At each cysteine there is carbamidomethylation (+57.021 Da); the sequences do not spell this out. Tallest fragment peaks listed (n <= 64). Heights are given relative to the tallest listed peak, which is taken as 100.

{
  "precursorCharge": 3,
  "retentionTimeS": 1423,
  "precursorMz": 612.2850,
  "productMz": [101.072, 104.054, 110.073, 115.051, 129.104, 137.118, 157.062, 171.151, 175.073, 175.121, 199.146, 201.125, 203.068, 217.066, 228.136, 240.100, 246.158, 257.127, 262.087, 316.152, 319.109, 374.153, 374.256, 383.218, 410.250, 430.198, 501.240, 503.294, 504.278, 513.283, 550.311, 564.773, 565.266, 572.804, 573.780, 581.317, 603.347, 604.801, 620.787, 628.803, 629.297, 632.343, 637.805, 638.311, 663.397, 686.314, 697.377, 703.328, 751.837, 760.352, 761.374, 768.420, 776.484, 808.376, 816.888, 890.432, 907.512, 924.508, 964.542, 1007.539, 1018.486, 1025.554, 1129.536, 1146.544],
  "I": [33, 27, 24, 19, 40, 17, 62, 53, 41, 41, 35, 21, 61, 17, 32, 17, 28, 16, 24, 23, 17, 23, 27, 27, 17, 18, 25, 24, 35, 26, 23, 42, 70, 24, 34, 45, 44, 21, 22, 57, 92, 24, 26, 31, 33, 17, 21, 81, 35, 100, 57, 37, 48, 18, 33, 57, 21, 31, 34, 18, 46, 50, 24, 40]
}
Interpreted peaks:
101.072 immonium Q
104.054 immonium M
175.073 a2
175.121 y1
203.068 b2
228.136 internal-LN
246.158 y2
257.127 internal-QQ
316.152 b3
374.153 internal-NMQ
374.256 y3
430.198 b4
501.240 y8-17^2
503.294 y4
564.773 y9-18^2
565.266 y9-17^2
573.780 y9^2
628.803 y10-18^2
629.297 y10-17^2
632.343 y5
637.805 y10^2
638.311 y10^2 isotope
703.328 y11^2
751.837 y12-17^2
760.352 y12^2
761.374 y6
808.376 y13-17^2
816.888 y13^2
890.432 y7
1018.486 y8
1129.536 y9-17
1146.544 y9
Hits:
* SDLNMQQQEEEEKAR (prob. 99%)
Modifications: none
Calculated monoisotopic mass: 1833.8163 Da
Mass error: +9.2 ppm
Intensity explained: 58%
Taxon: Homo sapiens
Stretches of unproven order: S1-D2

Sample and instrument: The biological source of the sample is Homo sapiens. Conditions of this sample: extract: whole proteome; method: triplex SILAC (light/medium/heavy), basic reversed-phase fractionation, Q Exactive; silac mix: light lenalidomide 1 uM, medium lenalidomide 10 uM, heavy DMSO; fraction: 03. Cleavage enzyme: trypsin. Fragment ions were generated by HCD.